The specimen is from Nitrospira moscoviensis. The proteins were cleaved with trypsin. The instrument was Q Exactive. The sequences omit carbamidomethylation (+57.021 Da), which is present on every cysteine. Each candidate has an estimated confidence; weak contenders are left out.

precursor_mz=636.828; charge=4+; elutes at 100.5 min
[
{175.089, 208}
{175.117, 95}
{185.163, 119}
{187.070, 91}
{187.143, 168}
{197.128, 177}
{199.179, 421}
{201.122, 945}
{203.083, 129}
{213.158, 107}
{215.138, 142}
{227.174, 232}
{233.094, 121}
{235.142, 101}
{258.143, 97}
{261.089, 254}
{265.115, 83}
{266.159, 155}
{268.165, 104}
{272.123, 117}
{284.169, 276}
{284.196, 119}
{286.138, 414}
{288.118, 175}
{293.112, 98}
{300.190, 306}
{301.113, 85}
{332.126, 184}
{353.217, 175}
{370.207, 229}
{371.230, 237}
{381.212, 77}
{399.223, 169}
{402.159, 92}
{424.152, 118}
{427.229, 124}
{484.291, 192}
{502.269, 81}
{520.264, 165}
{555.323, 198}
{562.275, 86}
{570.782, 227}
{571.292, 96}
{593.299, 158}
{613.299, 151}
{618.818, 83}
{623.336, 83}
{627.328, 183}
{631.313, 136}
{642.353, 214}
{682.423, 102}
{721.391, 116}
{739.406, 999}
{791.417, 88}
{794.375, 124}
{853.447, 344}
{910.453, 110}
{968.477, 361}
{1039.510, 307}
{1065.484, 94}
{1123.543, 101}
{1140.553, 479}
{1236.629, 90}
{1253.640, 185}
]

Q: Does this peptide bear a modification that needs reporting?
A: No reportable modification.

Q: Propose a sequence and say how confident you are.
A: SIVAMEYVDGLLLTADNPSASLHK [almost certain]

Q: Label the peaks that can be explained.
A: 284.169 y2 | 484.291 y4 | 555.323 y5 | 642.353 y6 | 739.406 y7 | 370.207 y7^2 | 853.447 y8 | 427.229 y8^2 | 968.477 y9 | 1039.510 y10 | 520.264 y10^2 | 1140.553 y11 | 570.782 y11^2 | 1253.640 y12 | 627.328 y12^2 | 201.122 b2 | 300.190 b3 | 371.230 b4 | 502.269 b5 | 631.313 b6 | 794.375 b7 | 1065.484 b10 | 266.159 y2-H2O | 721.391 y7-H2O | 1123.543 y11-NH3 | 562.275 y11-NH3^2 | 1236.629 y12-NH3 | 618.818 y12-NH3^2 | 353.217 b4-H2O | 613.299 b6-H2O | 175.089 AM-CO internal | 185.163 IV-CO internal | 187.070 AD internal | 187.143 LT-CO internal | 197.128 LT-H2O internal | 199.179 LL-CO internal | 203.083 AM internal | 213.158 IV internal | 215.138 LT internal | 227.174 LL internal | 233.094 ME-CO internal | 261.089 ME internal | 265.115 EY-CO internal | 272.123 VDG internal | 284.196 IVA internal | 286.138 DGL internal | 288.118 TAD internal | 293.112 EY internal | 301.113 ADN internal | 332.126 AME internal | 399.223 DGLL internal | 402.159 TADN internal | 424.152 MEY internal | 593.299 PSASLH internal

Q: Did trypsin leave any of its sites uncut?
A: There are none.

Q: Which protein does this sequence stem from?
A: Proteasome subunit alpha (prcA, A0A0K2GH61), residues 31 to 54.

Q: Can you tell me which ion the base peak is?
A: m/z: 739.406 | Ion: y7 | Description: the last 7 residues (PSASLHK), charge 1+